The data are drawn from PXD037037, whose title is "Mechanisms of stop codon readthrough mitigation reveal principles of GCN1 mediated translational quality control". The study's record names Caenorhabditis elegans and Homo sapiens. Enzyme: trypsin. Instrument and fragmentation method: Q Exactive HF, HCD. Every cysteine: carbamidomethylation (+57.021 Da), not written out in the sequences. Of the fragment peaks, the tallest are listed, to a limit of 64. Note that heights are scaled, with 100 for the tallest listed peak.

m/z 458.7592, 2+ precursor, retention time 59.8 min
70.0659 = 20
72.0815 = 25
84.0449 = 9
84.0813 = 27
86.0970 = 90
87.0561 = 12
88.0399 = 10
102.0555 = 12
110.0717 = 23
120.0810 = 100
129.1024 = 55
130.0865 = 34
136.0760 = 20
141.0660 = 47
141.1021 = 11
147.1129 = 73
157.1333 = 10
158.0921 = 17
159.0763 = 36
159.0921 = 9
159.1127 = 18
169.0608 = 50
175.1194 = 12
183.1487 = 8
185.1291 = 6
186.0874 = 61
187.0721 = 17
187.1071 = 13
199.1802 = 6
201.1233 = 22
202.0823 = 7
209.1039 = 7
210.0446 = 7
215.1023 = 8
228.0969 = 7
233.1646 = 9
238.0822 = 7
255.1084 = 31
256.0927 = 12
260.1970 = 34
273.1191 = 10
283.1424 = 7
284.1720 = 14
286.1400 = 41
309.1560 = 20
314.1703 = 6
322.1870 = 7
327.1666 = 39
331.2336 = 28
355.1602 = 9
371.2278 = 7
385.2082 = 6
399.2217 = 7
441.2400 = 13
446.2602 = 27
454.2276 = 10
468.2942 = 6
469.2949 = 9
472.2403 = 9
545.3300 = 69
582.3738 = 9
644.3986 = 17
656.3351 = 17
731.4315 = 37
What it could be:
1. ANSVVDALK	confident
Elemental formula: C39H69N11O14
Backbone bonds with an ion: 7 of 8
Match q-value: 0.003
Species: Caenorhabditis elegans
Peptide ends: one end was not made by the enzyme
Assigned peaks: {"Imm-V": 72.0815, "Imm-K-NH3": 84.0813, "Imm-L/I": 86.0970, "Imm-N": 87.0561, "Imm-D": 88.0399, "y1-H2O": 129.1024, "y1-NH3": 130.0865, "y1": 147.1129, "AL-CO internal": 157.1333, "a2": 158.0921, "DA-CO internal": 159.0763, "SV-CO internal": 159.1127, "b2-NH3": 169.0608, "AL internal": 185.1291, "b2": 186.0874, "DA internal": 187.0721, "SV internal": 187.1071, "NS internal": 202.0823, "VD internal": 215.1023, "b3-H2O": 255.1084, "b3-NH3": 256.0927, "y2": 260.1970, "b3": 273.1191, "VDA internal": 286.1400, "VVD internal": 314.1703, "y3": 331.2336, "b4-NH3": 355.1602, "VVDA internal": 385.2082, "VDAL internal": 399.2217, "y4": 446.2602, "b5-NH3": 454.2276, "y5": 545.3300, "y6": 644.3986, "y7": 731.4315}